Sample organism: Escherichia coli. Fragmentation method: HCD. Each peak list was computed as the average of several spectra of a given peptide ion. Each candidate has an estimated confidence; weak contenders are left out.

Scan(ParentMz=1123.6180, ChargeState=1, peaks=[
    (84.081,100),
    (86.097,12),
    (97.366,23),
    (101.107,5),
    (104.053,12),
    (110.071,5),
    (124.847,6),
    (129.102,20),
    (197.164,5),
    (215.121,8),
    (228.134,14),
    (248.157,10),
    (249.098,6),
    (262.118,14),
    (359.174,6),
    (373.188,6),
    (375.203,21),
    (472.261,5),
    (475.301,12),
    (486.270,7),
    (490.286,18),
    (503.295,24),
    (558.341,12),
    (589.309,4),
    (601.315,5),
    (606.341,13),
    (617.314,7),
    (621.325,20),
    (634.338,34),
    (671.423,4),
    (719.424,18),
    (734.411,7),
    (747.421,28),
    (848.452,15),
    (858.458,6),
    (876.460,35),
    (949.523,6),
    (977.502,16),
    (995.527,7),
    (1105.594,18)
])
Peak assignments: [(248.157, "y2"), (490.286, "y4"), (621.325, "y5"), (734.411, "y6"), (848.452, "y7"), (995.527, "y8"), (503.295, "b4"), (634.338, "b5"), (747.421, "b6"), (876.460, "b7"), (977.502, "b8"), (129.102, "y1-18"), (486.270, "b4-17"), (617.314, "b5-17"), (858.458, "b7-18"), (101.107, "a1"), (475.301, "a4"), (606.341, "a5"), (719.424, "a6"), (949.523, "a8"), (1105.594, "precursor-18"), (228.134, "int. NL"), (262.118, "int. FN"), (359.174, "int. NLM"), (375.203, "int. FNL"), (472.261, "int. NLML"), (84.081, "imm. K-17"), (86.097, "imm. L/I"), (104.053, "imm. M")]
Call: KFNLMLETK
How sure: 99%
PTMs: none | Elemental formula: C51H86N12O14S | Explained intensity: 86% | Protein match: Dihydrolipoyl dehydrogenase (lpdA, P0A9P0) | Protein positions: 229-237